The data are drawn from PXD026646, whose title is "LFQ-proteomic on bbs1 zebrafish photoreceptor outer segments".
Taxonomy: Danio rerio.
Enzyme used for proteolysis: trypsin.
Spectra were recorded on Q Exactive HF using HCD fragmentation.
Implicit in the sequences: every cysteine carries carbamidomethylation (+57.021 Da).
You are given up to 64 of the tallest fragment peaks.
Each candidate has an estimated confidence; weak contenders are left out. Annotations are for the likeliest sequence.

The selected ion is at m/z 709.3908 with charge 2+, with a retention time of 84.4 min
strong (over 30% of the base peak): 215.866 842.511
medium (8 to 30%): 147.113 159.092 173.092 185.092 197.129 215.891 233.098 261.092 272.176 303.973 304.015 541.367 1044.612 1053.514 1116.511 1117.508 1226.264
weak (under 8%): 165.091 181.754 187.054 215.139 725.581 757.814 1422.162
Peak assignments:
147.113: y1
541.367: y5
842.511: y8
1044.612: y10
261.092: b2
233.098: a2
Sequence: EMITTPGFPVVVK, 90%
Molecular formula: C66H108N14O18S
Mass error: -1.1 ppm
Share of listed intensity explained: 29%
Bonds covered: 5 of 12
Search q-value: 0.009
Protein match: Synapsin-1 (syn1, B0UXI4)
Neutral mass: 1416.767 Da
Residues the ladder does not order: E1-M2, P6-F8, P9-V12